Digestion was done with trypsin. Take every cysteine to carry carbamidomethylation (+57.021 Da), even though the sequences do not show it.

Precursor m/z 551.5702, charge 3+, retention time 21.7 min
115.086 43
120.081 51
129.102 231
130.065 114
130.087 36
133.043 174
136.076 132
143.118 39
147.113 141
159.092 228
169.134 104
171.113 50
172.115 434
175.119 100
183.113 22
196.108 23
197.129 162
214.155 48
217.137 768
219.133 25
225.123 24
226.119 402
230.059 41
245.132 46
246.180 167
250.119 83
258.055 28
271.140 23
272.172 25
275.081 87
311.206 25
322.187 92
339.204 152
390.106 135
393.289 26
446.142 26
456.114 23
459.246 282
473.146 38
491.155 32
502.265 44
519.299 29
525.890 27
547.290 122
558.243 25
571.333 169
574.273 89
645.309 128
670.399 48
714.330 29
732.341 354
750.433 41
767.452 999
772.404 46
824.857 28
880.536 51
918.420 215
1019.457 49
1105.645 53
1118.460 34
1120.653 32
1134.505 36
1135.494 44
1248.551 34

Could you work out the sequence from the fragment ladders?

Precursor m/z 551.5702 at 3+ works out to 1651.689 Da neutral mass.

Series: y; read from: C-terminus; start: water plus a proton (19.018):
y1 175.119: +156.101 = R
y2 322.187: +147.068 = F
y3 459.246: +137.059 = H
y4 574.273: +115.027 = D
y5 645.309: +71.036 = A
y6 732.341: +87.032 = S
y7 918.420: +186.079 = W
y9 1134.505: +216.085 = tentatively D + T, or E + S, order unknown
y10 1248.551: +114.046 = N
Intact peptide (MH+) less the final y ion: 404.15 = a gap that this step does not resolve

So far the sequence reads (404.15 Da)N(216.085 Da)WSADHFR, with masses in place of the unread parts.

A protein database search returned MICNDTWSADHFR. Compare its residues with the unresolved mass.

MIC(cam) weighs 404.155, for the gap of 404.15.
DT weighs 216.075, for the gap of 216.085.
Calculated mass 1651.687 Da; observed 1651.689 Da.

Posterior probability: 0.99
Annotated peaks:
m/z 217.137: a2
m/z 732.341: y6
m/z 459.246: y3
m/z 159.092: Imm-W
m/z 918.420: y7
m/z 133.043: Imm-C(cam)
m/z 390.106: int CND
m/z 645.309: y5
m/z 175.119: y1
m/z 322.187: y2
m/z 574.273: y4
m/z 120.081: Imm-F
m/z 245.132: b2
m/z 1134.505: y9
m/z 1248.551: y10
m/z 491.155: int CNDT
m/z 714.330: y6-H2O